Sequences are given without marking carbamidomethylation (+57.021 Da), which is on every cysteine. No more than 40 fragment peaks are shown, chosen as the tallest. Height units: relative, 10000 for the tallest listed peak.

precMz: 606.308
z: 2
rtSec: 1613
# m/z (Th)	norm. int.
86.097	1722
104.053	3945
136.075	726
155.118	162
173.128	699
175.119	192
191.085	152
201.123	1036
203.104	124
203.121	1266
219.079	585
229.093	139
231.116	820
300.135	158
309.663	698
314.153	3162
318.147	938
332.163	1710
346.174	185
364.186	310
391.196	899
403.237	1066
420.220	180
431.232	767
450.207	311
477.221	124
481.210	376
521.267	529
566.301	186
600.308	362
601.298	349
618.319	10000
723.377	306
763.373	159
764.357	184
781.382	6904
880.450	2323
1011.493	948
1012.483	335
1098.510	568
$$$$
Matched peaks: y1 at 175.119, y4 at 420.220, y5 at 521.267, y6 at 618.319, y6^2 at 309.663, y7 at 781.382, y7^2 at 391.196, y8 at 880.450, y9 at 1011.493, b2 at 201.123, b3 at 332.163, b4 at 431.232, y6-H2O at 600.308, y6-NH3 at 601.298, y7-H2O at 763.373, y7-NH3 at 764.357, b3-H2O at 314.153, a2 at 173.128, a4 at 403.237, int SM-CO at 191.085, int MV-CO at 203.121, int SM at 219.079, int MV at 231.116, int SMV-H2O at 300.135, int SMV at 318.147, int SMVY at 481.210, immonium L/I at 86.097, immonium M at 104.053, immonium Y at 136.075
Candidate: LSMVYPTSTGR [0.99]
Modified residues: none
Chemical formula: C52H86N14O17S
Share of listed intensity explained: 94%
Bond coverage: 7 of 10
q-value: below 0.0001
Measured neutral mass: 1210.601 Da

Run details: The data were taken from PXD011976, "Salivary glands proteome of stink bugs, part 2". The sample was taken from Nezara viridula. Conditions of this sample: material: salivary glands; sex and stage: mature female; extract: soluble protein extract, trypsin digest. Digested with trypsin. Source instrument: Q Exactive Plus.